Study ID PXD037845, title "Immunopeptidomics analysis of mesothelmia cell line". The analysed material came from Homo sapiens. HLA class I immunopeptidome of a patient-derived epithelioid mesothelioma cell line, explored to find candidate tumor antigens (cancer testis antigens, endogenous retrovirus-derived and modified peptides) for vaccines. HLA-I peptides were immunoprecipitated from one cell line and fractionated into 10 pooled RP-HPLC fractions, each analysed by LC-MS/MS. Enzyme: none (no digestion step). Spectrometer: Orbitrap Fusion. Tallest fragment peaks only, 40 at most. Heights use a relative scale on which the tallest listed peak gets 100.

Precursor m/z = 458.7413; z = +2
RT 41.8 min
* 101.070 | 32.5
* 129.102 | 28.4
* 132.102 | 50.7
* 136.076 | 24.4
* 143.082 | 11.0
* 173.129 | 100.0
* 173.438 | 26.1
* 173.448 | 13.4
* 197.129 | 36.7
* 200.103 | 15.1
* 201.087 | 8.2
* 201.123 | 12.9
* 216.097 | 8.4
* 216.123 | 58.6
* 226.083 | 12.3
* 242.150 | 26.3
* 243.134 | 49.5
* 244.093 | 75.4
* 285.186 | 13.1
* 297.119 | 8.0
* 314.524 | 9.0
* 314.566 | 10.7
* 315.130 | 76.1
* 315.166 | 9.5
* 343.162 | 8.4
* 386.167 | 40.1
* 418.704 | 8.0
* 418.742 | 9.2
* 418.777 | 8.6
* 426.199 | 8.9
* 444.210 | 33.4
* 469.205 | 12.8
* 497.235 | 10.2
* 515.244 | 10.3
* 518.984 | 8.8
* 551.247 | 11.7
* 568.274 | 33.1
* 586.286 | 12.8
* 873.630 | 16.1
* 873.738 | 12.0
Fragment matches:
mz,ion
132.10,y(1)
201.12,b(2)
315.17,b(3)
444.21,b(4)
515.24,b(5)
586.29,b(6)
242.15,y(2)-H2O
243.13,y(2)-NH3
426.20,b(4)-H2O
497.24,b(5)-H2O
568.27,b(6)-H2O
173.13,a(2)
297.12,int(NEA-H2O)
315.13,int(NEA)
343.16,int(VNE)
386.17,int(NEAA)
101.07,immonium Q
Proposed peptides:
1) TVNEAAAQL	very high, 99%
Chemical formula: C38H65N11O15; Theoretical neutral mass: 915.4662 Da; Intensity explained: 54%; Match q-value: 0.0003; Residues whose order the peaks leave open: T1-V2, A7-Q8